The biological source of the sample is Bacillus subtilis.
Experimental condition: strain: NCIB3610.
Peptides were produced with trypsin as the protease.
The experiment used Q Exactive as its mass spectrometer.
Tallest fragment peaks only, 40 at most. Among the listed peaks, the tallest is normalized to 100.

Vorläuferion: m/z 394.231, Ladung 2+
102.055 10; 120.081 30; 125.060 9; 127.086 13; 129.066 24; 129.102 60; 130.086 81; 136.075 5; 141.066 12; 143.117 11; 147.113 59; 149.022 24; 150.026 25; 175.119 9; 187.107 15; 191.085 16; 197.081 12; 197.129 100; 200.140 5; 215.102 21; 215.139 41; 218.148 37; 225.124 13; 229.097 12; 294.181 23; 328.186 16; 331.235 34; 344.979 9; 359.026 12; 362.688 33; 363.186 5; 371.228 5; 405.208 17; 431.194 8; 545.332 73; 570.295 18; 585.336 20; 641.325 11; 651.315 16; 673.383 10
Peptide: ELGVEIK (probable, 90%)
PTMs: none
Formula: C35H62N8O12
Matched intensity: 36%
Bonds covered: 2 of 6
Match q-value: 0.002
Source protein: PTS system fructose-specific EIIABC component (fruA, P71012)
Protein positions: 198-204
Precursor neutral mass: 786.447 Da
Residues whose order the peaks leave open: E1-L2, G3-I6
Labelled peaks:
102.055  a1
129.102  y1-H2O
130.086  y1-NH3
147.113  y1
215.139  a2
225.124  b2-H2O
371.228  y3-H2O
545.332  y5